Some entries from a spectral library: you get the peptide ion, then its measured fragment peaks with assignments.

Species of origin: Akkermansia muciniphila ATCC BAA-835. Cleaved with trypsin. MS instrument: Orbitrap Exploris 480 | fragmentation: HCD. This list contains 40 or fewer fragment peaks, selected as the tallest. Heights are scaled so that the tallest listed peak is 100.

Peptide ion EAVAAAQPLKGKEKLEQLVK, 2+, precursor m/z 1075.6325
119.5193 <21>
119.5629 <14>
119.5752 <33>
119.6307 <14>
201.0874 <15> = b2
300.1556 <20> = b3
343.1582 <14>
353.1815 <11> = b4-H2O
359.2656 <10> = y3
371.1928 <22> = b4
414.2020 <11>
424.2191 <14> = b5-H2O
442.2294 <38> = b5
487.3252 <19> = y4
513.2674 <43> = b6
530.2937 <10>
616.3650 <11> = y5
641.3238 <27> = b7
755.4709 <15> = y13++
810.9936 <11> = y14-NH3++
855.0238 <15> = y15++
890.5453 <12> = y16++
896.5042 <13> = b17++
926.0606 <20> = y17++
953.0446 <46> = b18++
953.5464 <59> = b18++ 13C
976.1008 <10>
994.0720 <18> = b19-NH3++
1002.5795 <87> = b19++
1011.5870 <11>
1012.0867 <15>
1066.6426 <45>
1067.1274 <100> = precursor-NH3++
1067.6161 <57>
1171.7040 <33> = y10
1264.7710 <14>
1299.7946 <10> = y11
1363.8351 <21>
1509.9377 <69> = y13
1510.9398 <70> = y13 13C
Est. probability: 99%

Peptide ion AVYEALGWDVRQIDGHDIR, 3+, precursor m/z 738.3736
110.0714 <13> = immonium H
129.1022 <81>
136.0756 <86> = immonium Y
143.1178 <66> = a2
171.1128 <29> = b2
175.1190 <12> = y1
216.0976 <14>
261.1560 <19>
265.1183 <19> = internal YE-CO
288.2030 <86> = y2
293.1130 <35> = internal YE
334.1758 <13> = b3
362.2036 <31>
364.1495 <30> = internal YEA
463.2205 <12> = b4
475.2878 <25>
534.2564 <14> = b5
597.3105 <45> = y5
604.8282 <45> = y10++
659.4114 <19>
730.3884 <17>
730.8760 <18>
755.3799 <16> = y12++
755.8820 <17> = y12++ 13C
772.4983 <13>
783.8924 <100> = y13++
789.3915 <16>
840.4347 <58> = y14++
875.9608 <88> = y15++
887.5203 <22>
890.4129 <16>
931.9666 <13> = y16-NH3++
940.4753 <60> = y16++
1003.4951 <26>
1016.5640 <33>
1022.0099 <81> = y17++
1116.5868 <14>
1147.6046 <38>
1278.6448 <42>
1349.6790 <37>
Est. probability: 99%